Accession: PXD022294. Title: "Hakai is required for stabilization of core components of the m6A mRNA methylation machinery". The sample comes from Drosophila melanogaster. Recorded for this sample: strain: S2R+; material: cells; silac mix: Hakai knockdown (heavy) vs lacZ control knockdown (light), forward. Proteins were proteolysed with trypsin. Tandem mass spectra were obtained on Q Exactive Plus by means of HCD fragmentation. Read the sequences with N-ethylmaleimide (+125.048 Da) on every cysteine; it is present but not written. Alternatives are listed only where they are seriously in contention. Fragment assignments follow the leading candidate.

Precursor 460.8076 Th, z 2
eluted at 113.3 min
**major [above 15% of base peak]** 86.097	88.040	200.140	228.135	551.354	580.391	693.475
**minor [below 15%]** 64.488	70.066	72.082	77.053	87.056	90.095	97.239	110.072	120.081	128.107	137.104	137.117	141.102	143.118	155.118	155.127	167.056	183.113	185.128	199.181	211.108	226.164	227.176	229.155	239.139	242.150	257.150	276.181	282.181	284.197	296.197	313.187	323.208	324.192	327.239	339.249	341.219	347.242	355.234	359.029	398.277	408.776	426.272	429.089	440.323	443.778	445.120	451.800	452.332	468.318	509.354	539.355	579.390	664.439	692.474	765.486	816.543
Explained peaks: 86.097 is imm(L/I); 87.056 is a1; 137.117 is y1-H2O; 155.127 is y1; 185.128 is int(LA); 199.181 is int(LL-CO); 200.140 is a2; 211.108 is b2-NH3; 226.164 is y2; 227.176 is int(LL); 228.135 is b2; 242.150 is int(LAG); 284.197 is int(GLL); 323.208 is b3-H2O; 324.192 is b3-NH3; 339.249 is y3; 341.219 is b3; 347.242 is y7^2+; 355.234 is int(LLAG); 451.800 is parent-H2O^2+; 452.332 is y4; 509.354 is y5; 580.391 is y6; 693.475 is y7
Putative peptide: NLLAGLLAK(+8) (99%)
Modifications: a heavy SILAC label on K9
Formula: C36[13C]6H77N9[15N]2O11
Mass error: +6.6 ppm
Matched intensity: 65%
Backbone bonds with an ion: 7 of 8
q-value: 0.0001
Order not shown by the fragments: N1-L2